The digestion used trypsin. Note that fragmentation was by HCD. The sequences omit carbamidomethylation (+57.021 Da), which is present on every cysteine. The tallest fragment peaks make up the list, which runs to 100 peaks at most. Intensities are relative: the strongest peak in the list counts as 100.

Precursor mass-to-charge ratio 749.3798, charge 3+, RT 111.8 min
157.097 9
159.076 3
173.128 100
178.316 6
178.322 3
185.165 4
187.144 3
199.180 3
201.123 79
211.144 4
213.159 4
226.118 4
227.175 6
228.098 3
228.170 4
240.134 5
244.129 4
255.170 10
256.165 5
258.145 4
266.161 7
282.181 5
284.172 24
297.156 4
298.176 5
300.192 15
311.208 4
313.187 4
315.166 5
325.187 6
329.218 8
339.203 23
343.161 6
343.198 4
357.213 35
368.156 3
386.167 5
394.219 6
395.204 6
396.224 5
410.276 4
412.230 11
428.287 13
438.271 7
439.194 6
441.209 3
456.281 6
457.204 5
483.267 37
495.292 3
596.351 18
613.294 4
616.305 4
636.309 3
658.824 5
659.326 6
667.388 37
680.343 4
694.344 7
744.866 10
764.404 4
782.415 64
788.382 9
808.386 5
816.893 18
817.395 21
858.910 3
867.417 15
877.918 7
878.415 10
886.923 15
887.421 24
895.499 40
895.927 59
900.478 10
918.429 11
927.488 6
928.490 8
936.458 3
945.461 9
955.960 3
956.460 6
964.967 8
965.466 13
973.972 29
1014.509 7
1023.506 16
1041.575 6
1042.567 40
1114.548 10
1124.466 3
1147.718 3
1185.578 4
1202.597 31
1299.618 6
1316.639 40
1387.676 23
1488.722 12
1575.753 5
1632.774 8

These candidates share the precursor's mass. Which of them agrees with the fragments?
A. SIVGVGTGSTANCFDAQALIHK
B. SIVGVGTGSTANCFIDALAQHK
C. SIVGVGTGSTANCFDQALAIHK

Final answer: B, SIVGVGTGSTANCFIDALAQHK. For the b and y ions, the match counts are 23 for A, 28 for B and 23 for C.

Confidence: high
Assigned peaks: {"int. VG": 157.097, "int. GT": 159.076, "a2+": 173.128, "int. IV-CO": 185.165, "b2+": 201.123, "int. IV": 213.159, "int. VGT-H2O": 240.134, "int. VGV": 256.165, "int. VGT": 258.145, "y2-H2O+": 266.161, "b3-H2O+": 282.181, "y2+": 284.172, "b3+": 300.192, "int. LAQ": 313.187, "int. GVGT": 315.166, "a4+": 329.218, "b4-H2O+": 339.203, "b4+": 357.213, "y3-H2O+": 394.219, "y3-NH3+": 395.204, "y3+": 412.230, "a5+": 428.287, "b5-H2O+": 438.271, "b5+": 456.281, "y4+": 483.267, "b6-H2O+": 495.292, "y5+": 596.351, "y11++": 658.824, "y11++ isotope": 659.326, "y6+": 667.388, "y12++": 694.344, "y13++": 744.866, "y7-H2O+": 764.404, "y7+": 782.415, "y14++": 788.382, "y15-NH3++": 808.386, "y15++": 816.893, "y15++ isotope": 817.395, "y16-NH3++": 858.910, "y16++": 867.417, "y17-H2O++": 886.923, "y17-NH3++": 887.421, "y8+": 895.499, "y17++": 895.927, "y18-H2O++": 936.458, "y18++": 945.461, "y19-H2O++": 964.967, "y19-NH3++": 965.466, "y19++": 973.972, "y20-H2O++": 1014.509, "y20++": 1023.506, "y9+": 1042.567, "y10-NH3+": 1185.578, "y10+": 1202.597, "y11-NH3+": 1299.618, "y11+": 1316.639, "y12+": 1387.676, "y13+": 1488.722, "y14+": 1575.753, "y15+": 1632.774}